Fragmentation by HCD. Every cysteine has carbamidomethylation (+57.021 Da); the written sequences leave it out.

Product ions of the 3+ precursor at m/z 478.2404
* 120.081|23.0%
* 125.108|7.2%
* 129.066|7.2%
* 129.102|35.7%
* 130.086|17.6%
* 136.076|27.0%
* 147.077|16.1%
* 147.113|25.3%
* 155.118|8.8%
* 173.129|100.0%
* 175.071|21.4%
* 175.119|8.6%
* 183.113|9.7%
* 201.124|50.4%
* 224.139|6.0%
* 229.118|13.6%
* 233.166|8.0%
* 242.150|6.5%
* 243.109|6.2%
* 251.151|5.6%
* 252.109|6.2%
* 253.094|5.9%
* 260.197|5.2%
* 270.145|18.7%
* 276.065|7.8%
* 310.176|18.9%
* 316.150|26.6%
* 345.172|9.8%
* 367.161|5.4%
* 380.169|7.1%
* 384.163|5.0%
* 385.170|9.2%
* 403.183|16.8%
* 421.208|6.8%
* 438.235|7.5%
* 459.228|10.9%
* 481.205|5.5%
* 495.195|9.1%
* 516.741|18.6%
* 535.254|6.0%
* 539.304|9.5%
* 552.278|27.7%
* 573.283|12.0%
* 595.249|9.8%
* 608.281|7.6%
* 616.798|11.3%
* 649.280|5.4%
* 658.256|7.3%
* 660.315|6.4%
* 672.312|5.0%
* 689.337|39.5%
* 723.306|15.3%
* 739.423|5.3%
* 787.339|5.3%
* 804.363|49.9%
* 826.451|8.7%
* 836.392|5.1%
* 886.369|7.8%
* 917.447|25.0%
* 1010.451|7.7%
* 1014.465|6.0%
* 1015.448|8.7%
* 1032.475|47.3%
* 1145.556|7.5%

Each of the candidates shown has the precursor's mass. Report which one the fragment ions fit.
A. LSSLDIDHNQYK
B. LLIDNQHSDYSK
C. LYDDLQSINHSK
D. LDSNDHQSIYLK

Choice A, LSSLDIDHNQYK.

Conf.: high, 99%
Fragment assignments: a2 = 173.13 | b2 = 201.12 | y6 = 804.36 | y8 = 1032.48 | y5 = 689.34 | y1-H2O = 129.10 | y4 = 552.28 | Imm-Y = 136.08 | internal-SLD = 316.15 | y1 = 147.11 | y7 = 917.45 | internal-SS = 175.07 | y2 = 310.18 | b3-H2O = 270.15 | y8++ = 516.74 | y1-NH3 = 130.09 | internal-SSLD = 403.18 | y2-NH3++ = 147.08 | internal-LD = 229.12 | y9++ = 573.28 | y10++ = 616.80 | y7++ = 459.23 | y5++ = 345.17 | b2-H2O = 183.11 | internal-DHNQ = 495.20 | y8-NH3 = 1015.45 | y10-NH3++ = 608.28 | y9 = 1145.56 | y3 = 438.24 | internal-HNQ = 380.17 | y3-NH3 = 421.21 | y11++ = 660.32 | internal-NQ = 243.11 | internal-HN = 252.11 | y4-NH3 = 535.25 | y8-H2O = 1014.47 | internal-DH = 253.09 | internal-DIDH = 481.21 | y6-NH3 = 787.34 | y5-NH3 = 672.31